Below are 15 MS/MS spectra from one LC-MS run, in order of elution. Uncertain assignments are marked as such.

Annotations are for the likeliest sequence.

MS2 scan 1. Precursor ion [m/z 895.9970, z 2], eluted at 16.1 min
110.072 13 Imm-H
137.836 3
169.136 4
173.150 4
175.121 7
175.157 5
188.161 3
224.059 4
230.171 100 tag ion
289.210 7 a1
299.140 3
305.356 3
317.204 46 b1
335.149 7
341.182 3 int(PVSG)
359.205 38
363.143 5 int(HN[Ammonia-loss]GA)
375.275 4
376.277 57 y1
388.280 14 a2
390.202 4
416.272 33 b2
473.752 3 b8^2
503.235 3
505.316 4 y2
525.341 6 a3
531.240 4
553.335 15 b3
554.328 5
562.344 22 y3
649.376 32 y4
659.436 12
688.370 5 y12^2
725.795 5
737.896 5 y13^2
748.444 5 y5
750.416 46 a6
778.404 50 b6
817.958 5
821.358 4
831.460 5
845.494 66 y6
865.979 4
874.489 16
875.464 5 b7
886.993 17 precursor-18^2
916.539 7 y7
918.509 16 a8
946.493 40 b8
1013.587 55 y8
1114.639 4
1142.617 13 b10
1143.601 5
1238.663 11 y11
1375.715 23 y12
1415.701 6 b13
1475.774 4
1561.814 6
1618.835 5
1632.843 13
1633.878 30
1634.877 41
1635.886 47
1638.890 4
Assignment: [TMT6plex]-SVHN[Ammonia-loss]GAPAPVSGEK[TMT6plex]
P(correct): 70%
Precursor neutral mass: 1789.979 Da

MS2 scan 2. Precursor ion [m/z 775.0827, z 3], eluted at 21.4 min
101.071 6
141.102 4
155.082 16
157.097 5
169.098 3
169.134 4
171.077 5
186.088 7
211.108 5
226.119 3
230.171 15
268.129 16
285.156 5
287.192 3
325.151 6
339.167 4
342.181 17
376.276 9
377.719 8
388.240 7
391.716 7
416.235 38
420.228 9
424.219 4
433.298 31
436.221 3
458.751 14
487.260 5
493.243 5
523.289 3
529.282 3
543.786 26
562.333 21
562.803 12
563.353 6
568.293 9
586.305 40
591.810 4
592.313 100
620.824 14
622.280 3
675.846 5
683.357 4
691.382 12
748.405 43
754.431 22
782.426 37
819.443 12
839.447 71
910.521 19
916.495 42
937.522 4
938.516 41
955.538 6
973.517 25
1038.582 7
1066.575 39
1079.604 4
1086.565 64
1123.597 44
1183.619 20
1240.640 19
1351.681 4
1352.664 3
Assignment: unassigned
Precursor neutral mass: 2322.226 Da

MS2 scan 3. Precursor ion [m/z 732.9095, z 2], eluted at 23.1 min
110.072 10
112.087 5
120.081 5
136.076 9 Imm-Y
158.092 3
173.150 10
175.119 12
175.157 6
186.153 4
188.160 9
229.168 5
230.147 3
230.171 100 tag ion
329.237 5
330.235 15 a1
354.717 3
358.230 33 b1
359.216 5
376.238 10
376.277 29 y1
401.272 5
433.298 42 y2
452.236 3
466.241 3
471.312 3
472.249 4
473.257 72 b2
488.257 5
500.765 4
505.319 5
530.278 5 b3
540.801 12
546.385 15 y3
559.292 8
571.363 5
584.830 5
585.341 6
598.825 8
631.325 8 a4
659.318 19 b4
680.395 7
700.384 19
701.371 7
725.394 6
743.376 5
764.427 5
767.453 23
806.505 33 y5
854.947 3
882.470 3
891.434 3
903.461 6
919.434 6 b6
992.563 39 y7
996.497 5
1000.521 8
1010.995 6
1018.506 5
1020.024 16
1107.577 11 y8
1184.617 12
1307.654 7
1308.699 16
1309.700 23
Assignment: [TMT6plex]-QN[Deamidated]GEPYIGK[TMT6plex]
P(correct): 99%
Mods: a TMT 6/10/11-plex tag on the N-terminus, deamidation on N2 and a TMT 6/10/11-plex tag on K9; Intensity explained: 55%; Bonds covered: 7 of 8; Species: Homo sapiens; Precursor neutral mass: 1463.804 Da

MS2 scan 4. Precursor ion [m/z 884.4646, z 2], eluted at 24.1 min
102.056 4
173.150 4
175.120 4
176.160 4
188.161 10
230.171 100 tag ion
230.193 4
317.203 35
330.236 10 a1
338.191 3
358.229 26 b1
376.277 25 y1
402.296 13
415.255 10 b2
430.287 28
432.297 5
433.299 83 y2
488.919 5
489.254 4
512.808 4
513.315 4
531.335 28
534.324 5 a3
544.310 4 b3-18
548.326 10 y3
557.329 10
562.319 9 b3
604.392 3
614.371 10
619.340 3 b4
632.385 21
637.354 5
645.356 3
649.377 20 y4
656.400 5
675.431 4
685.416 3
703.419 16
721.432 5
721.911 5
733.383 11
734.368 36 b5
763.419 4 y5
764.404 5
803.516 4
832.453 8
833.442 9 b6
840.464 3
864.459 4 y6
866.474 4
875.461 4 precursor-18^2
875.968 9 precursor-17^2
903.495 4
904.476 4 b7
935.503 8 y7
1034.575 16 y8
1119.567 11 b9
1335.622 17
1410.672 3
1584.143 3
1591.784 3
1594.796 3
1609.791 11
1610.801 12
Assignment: [TMT6plex]-QGFGN[Deamidated]VATNTDGK[TMT6plex]
P(correct): 99%
Mods: a TMT 6/10/11-plex tag on the N-terminus, deamidation on N5 and a TMT 6/10/11-plex tag on K13; Intensity explained: 55%; Bonds covered: 12 of 12; Species: Homo sapiens; Precursor neutral mass: 1766.915 Da

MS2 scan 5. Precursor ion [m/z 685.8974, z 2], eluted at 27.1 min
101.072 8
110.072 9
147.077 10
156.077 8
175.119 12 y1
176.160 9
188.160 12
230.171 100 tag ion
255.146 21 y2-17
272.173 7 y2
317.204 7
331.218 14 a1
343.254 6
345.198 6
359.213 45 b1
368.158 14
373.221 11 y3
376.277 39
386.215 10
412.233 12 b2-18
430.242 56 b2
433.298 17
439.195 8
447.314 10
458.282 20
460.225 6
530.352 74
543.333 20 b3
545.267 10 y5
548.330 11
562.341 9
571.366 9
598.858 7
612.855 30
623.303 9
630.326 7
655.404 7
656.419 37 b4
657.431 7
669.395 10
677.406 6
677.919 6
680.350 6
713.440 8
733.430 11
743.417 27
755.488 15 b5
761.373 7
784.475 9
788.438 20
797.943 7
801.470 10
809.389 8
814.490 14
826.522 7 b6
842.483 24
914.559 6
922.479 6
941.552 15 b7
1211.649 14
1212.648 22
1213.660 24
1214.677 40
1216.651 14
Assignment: [TMT6plex]-EALLVAN[Deamidated]GTPR
P(correct): 98%
Mods: a TMT 6/10/11-plex tag on the N-terminus and deamidation on N7; Intensity explained: 36%; Bonds covered: 10 of 10; Species: Homo sapiens; Precursor neutral mass: 1369.780 Da

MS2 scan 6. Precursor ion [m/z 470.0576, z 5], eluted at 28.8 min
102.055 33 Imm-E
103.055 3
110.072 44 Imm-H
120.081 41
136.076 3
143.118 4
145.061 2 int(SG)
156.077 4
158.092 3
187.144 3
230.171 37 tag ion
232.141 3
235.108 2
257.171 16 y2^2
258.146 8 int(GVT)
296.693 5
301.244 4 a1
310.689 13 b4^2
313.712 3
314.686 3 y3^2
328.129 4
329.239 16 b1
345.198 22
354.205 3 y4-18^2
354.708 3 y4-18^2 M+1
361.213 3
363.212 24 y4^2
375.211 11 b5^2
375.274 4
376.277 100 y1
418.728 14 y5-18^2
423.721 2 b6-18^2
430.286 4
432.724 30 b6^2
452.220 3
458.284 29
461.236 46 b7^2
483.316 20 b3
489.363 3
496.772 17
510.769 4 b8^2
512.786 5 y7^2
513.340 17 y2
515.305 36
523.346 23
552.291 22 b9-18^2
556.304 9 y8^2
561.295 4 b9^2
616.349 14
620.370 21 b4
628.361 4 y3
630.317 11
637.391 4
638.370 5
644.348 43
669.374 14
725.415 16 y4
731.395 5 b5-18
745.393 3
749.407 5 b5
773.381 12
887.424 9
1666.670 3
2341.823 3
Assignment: [TMT6plex]-VPGHEDGVTISGLEPDHK[TMT6plex] with an M+1 precursor
P(correct): 99%
Mods: a TMT 6/10/11-plex tag on the N-terminus and a TMT 6/10/11-plex tag on K18; Intensity explained: 61%; Bonds covered: 14 of 17; Species: Homo sapiens; Precursor neutral mass: 2345.252 Da (M+1 peak)

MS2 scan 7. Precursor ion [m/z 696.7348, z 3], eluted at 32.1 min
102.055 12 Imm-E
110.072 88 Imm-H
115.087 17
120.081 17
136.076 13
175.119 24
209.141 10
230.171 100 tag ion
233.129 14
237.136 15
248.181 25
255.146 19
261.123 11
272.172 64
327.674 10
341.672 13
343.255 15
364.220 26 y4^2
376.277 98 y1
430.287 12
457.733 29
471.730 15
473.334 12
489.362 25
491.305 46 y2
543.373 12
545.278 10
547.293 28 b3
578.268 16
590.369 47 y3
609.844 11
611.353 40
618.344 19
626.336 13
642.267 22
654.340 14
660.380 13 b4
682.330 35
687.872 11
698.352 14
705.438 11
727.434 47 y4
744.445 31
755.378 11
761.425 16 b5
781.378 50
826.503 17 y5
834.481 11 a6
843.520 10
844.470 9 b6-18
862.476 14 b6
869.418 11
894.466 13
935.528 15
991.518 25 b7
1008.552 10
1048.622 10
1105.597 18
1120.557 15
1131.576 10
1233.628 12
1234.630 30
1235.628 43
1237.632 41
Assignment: [TMT6plex]-TTDLTTERLVHVDK[TMT6plex] with an M+2 precursor
P(correct): 99%
Mods: a TMT 6/10/11-plex tag on the N-terminus and a TMT 6/10/11-plex tag on K14; Intensity explained: 40%; Bonds covered: 10 of 13; Species: Homo sapiens; Precursor neutral mass: 2087.183 Da (M+2 peak)

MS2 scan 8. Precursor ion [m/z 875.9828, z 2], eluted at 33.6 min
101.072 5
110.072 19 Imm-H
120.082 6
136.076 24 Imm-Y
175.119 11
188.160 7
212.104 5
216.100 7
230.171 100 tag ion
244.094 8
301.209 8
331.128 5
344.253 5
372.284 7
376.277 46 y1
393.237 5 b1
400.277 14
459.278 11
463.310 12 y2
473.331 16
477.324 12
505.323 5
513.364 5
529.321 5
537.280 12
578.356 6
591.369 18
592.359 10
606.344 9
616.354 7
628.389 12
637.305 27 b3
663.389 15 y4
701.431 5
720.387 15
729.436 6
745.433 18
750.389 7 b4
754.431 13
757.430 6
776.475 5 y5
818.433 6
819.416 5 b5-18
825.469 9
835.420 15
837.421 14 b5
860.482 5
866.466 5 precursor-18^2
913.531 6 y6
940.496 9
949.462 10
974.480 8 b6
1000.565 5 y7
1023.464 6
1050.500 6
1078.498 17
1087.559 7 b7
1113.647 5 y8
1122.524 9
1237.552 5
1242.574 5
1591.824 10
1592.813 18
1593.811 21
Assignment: [TMT6plex]-YEDLSHLAESK[TMT6plex] with an M+1 precursor
P(correct): 99%
Mods: a TMT 6/10/11-plex tag on the N-terminus and a TMT 6/10/11-plex tag on K11; Intensity explained: 42%; Bonds covered: 8 of 10; Species: Homo sapiens; Precursor neutral mass: 1749.951 Da (M+1 peak)

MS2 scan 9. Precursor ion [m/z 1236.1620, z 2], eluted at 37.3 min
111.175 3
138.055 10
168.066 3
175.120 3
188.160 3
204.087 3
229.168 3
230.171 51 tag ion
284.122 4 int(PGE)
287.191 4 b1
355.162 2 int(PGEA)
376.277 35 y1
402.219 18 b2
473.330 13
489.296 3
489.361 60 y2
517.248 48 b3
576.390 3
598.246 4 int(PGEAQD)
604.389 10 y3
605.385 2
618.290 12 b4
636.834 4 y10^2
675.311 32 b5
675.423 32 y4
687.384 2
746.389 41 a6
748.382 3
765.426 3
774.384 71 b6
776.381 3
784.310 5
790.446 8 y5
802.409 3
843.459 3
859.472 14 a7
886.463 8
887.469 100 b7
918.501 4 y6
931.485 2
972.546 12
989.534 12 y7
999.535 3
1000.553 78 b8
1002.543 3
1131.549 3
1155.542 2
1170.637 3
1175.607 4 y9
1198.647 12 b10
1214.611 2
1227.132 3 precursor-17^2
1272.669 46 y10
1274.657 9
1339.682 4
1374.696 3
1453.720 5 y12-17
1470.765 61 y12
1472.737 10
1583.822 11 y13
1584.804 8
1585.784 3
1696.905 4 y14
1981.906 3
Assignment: [TMT6plex]-GDDTGVLLPTPGEAQDADLK[TMT6plex] with an M+1 precursor
P(correct): 99%
Mods: a TMT 6/10/11-plex tag on the N-terminus and a TMT 6/10/11-plex tag on K20; Intensity explained: 84%; Bonds covered: 17 of 19; Species: Homo sapiens; Precursor neutral mass: 2470.309 Da (M+1 peak)

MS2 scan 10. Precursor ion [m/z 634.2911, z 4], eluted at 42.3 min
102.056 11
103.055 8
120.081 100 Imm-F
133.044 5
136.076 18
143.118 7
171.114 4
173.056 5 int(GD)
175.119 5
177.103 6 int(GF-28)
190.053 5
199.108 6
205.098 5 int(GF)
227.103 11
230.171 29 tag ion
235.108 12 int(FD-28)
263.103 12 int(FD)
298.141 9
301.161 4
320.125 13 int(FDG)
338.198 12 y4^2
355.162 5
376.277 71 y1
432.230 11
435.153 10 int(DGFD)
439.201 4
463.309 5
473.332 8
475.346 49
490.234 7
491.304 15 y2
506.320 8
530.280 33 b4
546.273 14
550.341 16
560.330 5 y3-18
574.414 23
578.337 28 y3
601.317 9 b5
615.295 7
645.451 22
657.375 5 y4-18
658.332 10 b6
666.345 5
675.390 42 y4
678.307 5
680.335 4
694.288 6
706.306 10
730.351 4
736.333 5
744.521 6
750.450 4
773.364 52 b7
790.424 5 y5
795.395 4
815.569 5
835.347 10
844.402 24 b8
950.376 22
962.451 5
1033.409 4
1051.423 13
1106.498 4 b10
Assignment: [TMT6plex]-AGGDAGDAFDGFDFGDDPSDK[TMT6plex]
P(correct): 99%
Mods: a TMT 6/10/11-plex tag on the N-terminus and a TMT 6/10/11-plex tag on K21; Intensity explained: 57%; Bonds covered: 11 of 20; Species: Homo sapiens; Precursor neutral mass: 2533.135 Da

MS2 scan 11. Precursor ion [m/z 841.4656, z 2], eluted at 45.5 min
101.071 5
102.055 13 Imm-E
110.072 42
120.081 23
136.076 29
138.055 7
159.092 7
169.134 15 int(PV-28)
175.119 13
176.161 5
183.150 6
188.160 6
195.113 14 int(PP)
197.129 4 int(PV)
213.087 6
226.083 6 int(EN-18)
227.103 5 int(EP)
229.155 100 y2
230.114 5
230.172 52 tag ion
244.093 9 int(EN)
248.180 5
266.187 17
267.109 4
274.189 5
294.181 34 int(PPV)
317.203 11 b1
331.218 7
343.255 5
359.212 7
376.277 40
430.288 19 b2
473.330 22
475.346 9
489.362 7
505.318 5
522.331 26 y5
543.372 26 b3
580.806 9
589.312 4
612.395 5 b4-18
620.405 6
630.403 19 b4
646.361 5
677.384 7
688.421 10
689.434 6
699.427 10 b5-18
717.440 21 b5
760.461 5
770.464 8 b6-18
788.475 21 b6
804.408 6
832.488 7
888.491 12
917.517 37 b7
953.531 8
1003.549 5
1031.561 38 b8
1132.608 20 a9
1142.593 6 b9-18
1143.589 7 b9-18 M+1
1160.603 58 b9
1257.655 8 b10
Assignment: [TMT6plex]-SLLSSAENEPPVPL
P(correct): 99%
Mods: a TMT 6/10/11-plex tag on the N-terminus; Intensity explained: 61%; Bonds covered: 11 of 13; Species: Homo sapiens; Precursor neutral mass: 1680.917 Da

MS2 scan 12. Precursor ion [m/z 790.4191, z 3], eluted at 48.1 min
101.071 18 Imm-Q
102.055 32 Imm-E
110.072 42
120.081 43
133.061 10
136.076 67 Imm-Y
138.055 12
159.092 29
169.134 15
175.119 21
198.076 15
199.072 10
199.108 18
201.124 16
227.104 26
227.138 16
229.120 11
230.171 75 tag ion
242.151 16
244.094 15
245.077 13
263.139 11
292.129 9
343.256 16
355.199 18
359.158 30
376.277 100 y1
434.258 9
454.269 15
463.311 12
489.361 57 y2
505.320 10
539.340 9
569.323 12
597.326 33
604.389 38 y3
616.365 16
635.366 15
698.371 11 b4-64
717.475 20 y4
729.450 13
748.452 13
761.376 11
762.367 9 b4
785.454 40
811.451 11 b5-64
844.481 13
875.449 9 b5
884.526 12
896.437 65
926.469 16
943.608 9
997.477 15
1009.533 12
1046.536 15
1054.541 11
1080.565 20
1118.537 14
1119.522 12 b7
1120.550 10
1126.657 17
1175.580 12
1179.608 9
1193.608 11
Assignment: [TMT6plex]-M[Oxidation]QQ[Deamidated]QLDEYQELLDIK[TMT6plex]
P(correct): 35%
Other possibilities: [TMT6plex]-M[Oxidation]QQQ[Deamidated]LDEYQELLDIK[TMT6plex] (30%); [TMT6plex]-M[Oxidation]Q[Deamidated]QQLDEYQELLDIK[TMT6plex] (30%)
Same sequence; the site is what is uncertain.
Species: Homo sapiens; Precursor neutral mass: 2368.235 Da

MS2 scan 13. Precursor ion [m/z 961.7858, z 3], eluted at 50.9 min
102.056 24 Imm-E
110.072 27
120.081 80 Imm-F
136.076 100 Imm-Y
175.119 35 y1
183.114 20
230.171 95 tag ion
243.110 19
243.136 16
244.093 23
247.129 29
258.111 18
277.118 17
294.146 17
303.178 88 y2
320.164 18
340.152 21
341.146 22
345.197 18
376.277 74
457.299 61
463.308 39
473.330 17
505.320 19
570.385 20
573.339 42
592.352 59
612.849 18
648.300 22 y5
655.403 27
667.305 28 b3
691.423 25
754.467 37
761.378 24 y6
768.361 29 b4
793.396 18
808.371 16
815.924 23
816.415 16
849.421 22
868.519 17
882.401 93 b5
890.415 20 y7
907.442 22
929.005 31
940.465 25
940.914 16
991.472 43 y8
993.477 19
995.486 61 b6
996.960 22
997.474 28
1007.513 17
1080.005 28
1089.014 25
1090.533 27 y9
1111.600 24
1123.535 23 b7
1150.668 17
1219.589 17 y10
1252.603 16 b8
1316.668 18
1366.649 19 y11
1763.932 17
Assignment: [TMT6plex]-C[Carbamidomethyl]NYTNIQETYFEVTELTEDQR with an M+1 precursor
P(correct): 99%
Mods: a TMT 6/10/11-plex tag on the N-terminus and carbamidomethylation on C1; Intensity explained: 43%; Bonds covered: 15 of 20; Species: Homo sapiens; Precursor neutral mass: 2882.336 Da (M+1 peak)

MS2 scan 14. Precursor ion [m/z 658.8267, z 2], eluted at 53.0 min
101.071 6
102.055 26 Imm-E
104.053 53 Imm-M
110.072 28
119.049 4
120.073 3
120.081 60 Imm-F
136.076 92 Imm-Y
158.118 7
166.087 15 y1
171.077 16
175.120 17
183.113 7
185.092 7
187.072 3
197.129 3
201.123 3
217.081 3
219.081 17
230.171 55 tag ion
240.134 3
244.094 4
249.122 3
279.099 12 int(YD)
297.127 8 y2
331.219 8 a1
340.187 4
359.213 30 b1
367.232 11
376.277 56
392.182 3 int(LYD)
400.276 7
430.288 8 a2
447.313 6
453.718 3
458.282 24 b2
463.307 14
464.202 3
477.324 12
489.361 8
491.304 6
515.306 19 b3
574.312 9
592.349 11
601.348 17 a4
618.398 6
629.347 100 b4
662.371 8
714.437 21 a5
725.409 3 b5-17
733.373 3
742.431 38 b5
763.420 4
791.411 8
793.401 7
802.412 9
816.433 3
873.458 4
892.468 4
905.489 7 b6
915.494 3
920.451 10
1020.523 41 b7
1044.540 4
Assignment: [TMT6plex]-EVGNLYDMF
P(correct): 99%
Mods: a TMT 6/10/11-plex tag on the N-terminus; Intensity explained: 64%; Bonds covered: 8 of 8; Species: Homo sapiens; Precursor neutral mass: 1315.639 Da

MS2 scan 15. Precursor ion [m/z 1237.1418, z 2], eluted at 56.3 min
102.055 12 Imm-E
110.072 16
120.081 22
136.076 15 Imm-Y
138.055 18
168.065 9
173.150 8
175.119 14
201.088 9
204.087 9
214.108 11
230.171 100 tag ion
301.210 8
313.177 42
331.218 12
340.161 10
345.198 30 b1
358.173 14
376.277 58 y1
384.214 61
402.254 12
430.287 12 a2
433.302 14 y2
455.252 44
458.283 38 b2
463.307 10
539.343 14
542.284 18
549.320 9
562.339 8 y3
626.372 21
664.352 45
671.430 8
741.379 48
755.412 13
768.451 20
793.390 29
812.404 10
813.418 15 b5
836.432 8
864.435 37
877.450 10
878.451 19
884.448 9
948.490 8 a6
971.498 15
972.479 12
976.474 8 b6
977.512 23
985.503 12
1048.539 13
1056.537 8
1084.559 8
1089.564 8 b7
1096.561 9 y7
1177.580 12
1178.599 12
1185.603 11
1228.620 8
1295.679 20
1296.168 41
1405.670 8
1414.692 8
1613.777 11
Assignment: [TMT6plex]-DLPEEYLSSIYEEIEGK[TMT6plex] with an M+1 precursor
P(correct): 85%
Mods: a TMT 6/10/11-plex tag on the N-terminus and a TMT 6/10/11-plex tag on K17; Intensity explained: 28%; Bonds covered: 9 of 16; Precursor neutral mass: 2472.269 Da (M+1 peak)

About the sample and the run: Material from Homo sapiens was analysed. Quantitative proteomics comparing synovial tissue from rheumatoid arthritis and osteoarthritis patients undergoing joint replacement. Patient samples were pooled into three groups per disease, TMT-labelled, combined into one multiplex and fractionated by high pH reversed phase; each run is one fraction of the mixed sample. Experimental condition: run type: fraction series; material: synovial tissue; mixed groups: rheumatoid arthritis pools and osteoarthritis pools; extract: high pH reversed-phase peptide fraction. Proteolysis: trypsin. Spectra from Q Exactive, fragmentation method HCD.